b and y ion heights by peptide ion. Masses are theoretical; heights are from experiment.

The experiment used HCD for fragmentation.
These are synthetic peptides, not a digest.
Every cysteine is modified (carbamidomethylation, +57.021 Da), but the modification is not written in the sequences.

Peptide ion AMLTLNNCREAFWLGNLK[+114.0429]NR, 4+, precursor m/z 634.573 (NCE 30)
175.119	8	y1
203.085	40	b2
289.162	10	y2
316.169	6	b3
322.696	5	y4(2+)
379.717	3	y5(2+)
408.228	6	y6(2+)
417.217	5	b4
464.770	5	y7(2+)
531.300	26	y3
557.809	8	y8(2+)
631.316	4	y14(3+)
637.803	5	b11(2+)
644.384	13	y4
711.337	4	b12(2+)
758.427	22	y5
778.403	5	y18(3+)
809.434	4	y12(2+)
815.448	100	y6
889.429	5	b15(2+)
928.532	36	y7
946.451	9	b16(2+)
1003.492	24	y15(2+)
1060.034	9	y16(2+)
1114.612	13	y8

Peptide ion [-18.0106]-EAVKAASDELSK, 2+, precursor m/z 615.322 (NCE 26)
147.113	24	y1
234.145	45	y2
347.229	20	y3
410.240	8	b4
474.753	45	y9(2+)
476.271	29	y4
481.277	45	b5
524.288	16	y10(2+)
542.269	5	b11(2+)
552.314	18	b6
591.298	9	y5
639.346	4	b7
678.330	30	y6
749.368	66	y7
754.373	21	b8
820.405	100	y8
883.416	18	b9
948.500	11	y9
996.500	12	b10
1083.532	12	b11

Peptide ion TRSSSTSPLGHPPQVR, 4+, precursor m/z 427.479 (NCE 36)
175.119	13	y1
250.153	3	y4(2+)
258.156	3	b2
274.187	1	y2
298.679	22	y5(2+)
334.194	5	y9(3+)
367.209	8	y6(2+)
395.720	4	y7(2+)
402.246	1	y3
432.220	10	b4
452.262	7	y8(2+)
499.299	26	y4
500.788	9	y9(2+)
519.252	11	b5
544.304	3	y10(2+)
596.352	100	y5
620.300	8	b6
707.332	3	b7
733.410	4	y6
790.432	14	y7
903.516	4	y8

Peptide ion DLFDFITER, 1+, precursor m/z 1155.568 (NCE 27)
175.119	25	y1
229.118	3	b2
304.162	2	y2
376.187	3	b3
405.209	4	y3
491.214	13	b4
518.293	3	y4
638.282	17	b5
665.362	100	y5
751.366	7	b6
780.389	4	y6
852.414	4	b7
927.457	2	y7
981.456	1	b8
1040.541	55	y8

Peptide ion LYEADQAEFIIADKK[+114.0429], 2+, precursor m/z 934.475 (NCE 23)
261.156	30	y1
277.155	31	b2
389.251	25	y2
406.197	26	b3
477.234	13	b4
504.278	33	y3
575.315	100	y4
592.261	18	b5
688.399	87	y5
720.320	22	b6
731.880	6	y12(2+)
791.357	28	b7
796.402	30	y13(2+)
801.483	36	y6
877.933	40	y14(2+)
920.400	23	b8
948.551	40	y7
1067.468	27	b9
1077.594	44	y8
1148.631	42	y9
1180.552	37	b10
1276.690	20	y10
1293.636	25	b11
1364.673	8	b12
1391.717	22	y11
1462.754	23	y12
1479.700	7	b13

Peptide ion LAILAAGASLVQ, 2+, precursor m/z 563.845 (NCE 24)
147.076	100	y1
185.128	8	b2
246.145	31	y2
298.213	19	b3
359.229	3	y3
411.297	7	b4
446.261	7	y4
482.334	11	b5
517.298	1	y5
553.371	11	b6
574.320	10	y6
610.392	4	b7
645.357	12	y7
681.429	14	b8
716.394	9	y8
768.461	9	b9
829.478	5	y9
881.545	6	b10
980.614	14	b11

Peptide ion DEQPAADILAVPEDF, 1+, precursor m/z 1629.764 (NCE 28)
373.135	15	b3
507.209	36	y4
606.277	13	y5
612.262	16	b6
727.289	17	b7
840.373	59	b8
953.457	50	b9
1024.495	100	b10
1123.563	82	b11

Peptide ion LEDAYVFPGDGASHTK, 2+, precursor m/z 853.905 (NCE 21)
243.134	5	b2
248.160	3	y2
358.161	10	b3
385.219	2	y3
429.198	14	b4
472.251	2	y4
508.743	1	y10(2+)
592.261	23	b5
600.310	8	y6
639.809	3	y12(2+)
675.328	8	y13(2+)
691.330	34	b6
715.337	2	y7
732.841	11	y14(2+)
772.358	5	y8
797.363	2	y15(2+)
838.398	24	b7
869.411	100	y9
1016.480	79	y10
1107.499	2	b10
1115.548	31	y11
1278.611	13	y12
1349.648	2	y13
1459.649	1	b14
1464.675	3	y14

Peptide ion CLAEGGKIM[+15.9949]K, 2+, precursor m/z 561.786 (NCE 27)
147.113	8	y1
274.122	61	b2
294.148	9	y2
345.159	41	b3
407.232	5	y3
425.229	10	y8(2+)
474.202	12	b4
481.771	7	y9(2+)
488.733	5	b9(2+)
592.349	7	y5
649.370	42	y6
778.413	36	y7
829.424	6	b8
849.450	100	y8
962.534	3	y9
976.459	5	b9

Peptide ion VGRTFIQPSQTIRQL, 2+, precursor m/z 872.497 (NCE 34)
313.198	45	b3
414.246	9	b4
416.262	18	y3
529.346	9	y4
630.393	9	y5
674.398	27	b6
742.920	55	b13(2+)
802.457	91	b7
806.950	18	b14(2+)
942.537	100	y8
1070.595	55	y9
1114.600	18	b10
1183.679	27	y10
1215.648	9	b11
1330.748	27	y11
1431.795	27	y12